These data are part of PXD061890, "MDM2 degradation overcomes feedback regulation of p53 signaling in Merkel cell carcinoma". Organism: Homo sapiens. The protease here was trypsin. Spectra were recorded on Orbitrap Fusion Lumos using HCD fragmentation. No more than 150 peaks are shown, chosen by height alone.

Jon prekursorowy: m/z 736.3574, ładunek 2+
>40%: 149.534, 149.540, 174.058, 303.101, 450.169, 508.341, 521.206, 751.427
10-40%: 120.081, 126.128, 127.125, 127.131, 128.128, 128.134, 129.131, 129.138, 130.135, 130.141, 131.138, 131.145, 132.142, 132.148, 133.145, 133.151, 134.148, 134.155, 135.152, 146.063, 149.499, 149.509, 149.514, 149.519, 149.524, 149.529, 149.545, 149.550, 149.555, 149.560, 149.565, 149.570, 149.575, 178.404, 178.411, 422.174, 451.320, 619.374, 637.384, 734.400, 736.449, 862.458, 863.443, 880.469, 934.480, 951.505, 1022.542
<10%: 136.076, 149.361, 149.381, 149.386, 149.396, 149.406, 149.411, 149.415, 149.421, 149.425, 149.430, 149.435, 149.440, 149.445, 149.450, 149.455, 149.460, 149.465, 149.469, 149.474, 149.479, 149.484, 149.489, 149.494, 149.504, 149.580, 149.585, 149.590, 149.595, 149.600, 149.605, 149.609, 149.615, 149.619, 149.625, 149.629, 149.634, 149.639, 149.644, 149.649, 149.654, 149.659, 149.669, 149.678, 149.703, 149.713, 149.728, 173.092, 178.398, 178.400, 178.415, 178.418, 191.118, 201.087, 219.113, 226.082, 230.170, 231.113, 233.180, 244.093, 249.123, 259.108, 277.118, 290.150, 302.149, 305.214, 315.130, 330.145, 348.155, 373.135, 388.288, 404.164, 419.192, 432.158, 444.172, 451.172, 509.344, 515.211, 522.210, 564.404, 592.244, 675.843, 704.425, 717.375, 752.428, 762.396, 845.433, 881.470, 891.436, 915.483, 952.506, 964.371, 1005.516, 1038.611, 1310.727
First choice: [+42.0106]-MEFAAENEGK[+304.2071], high
Precursor mass error: +1.2 ppm
Species: Homo sapiens
Fragment annotation: imm F at 120.081 | reporter ion at 126.128 | reporter ion at 127.125 | reporter ion at 127.131 | reporter ion at 128.128 | reporter ion at 128.134 | reporter ion at 129.131 | reporter ion at 129.138 | reporter ion at 130.135 | reporter ion at 130.141 | reporter ion at 131.138 | reporter ion at 131.145 | reporter ion at 132.142 | reporter ion at 132.148 | reporter ion at 133.145 | reporter ion at 133.151 | reporter ion at 134.148 | reporter ion at 134.155 | reporter ion at 135.152 | a1 at 146.063 | int(AE-28) at 173.092 | b1 at 174.058 | int(FA-28) at 191.118 | int(AE) at 201.087 | int(FA) at 219.113 | int(EN-18) at 226.082 | int(EN) at 244.093 | int(EF-28) at 249.123 | int(EF-18) at 259.108 | int(EF) at 277.118 | int(FAA) at 290.150 | b2 at 303.101 | cleaved tag at 305.214 | int(AEN) at 315.130 | int(EFA-18) at 330.145 | int(EFA) at 348.155 | int(ENE) at 373.135 | int(EFAA) at 419.192 | a3 at 422.174 | b3-18 at 432.158 | int(AENE) at 444.172 | b3 at 450.169 | b3 isotope at 451.172 | y1 at 451.320 | y2 at 508.341 | y2 isotope at 509.344 | b4 at 521.206 | b4 isotope at 522.210 | b5 at 592.244 | y3-18 at 619.374 | y3 at 637.384 | y4-17 at 734.400 | y4 at 751.427 | y4 isotope at 752.428 | y5-18 at 862.458 | y5-17 at 863.443 | y5 at 880.469 | y5 isotope at 881.470 | y6-17 at 934.480 | y6 at 951.505 | y6 isotope at 952.506 | b8 at 964.371 | y7-17 at 1005.516 | y7 at 1022.542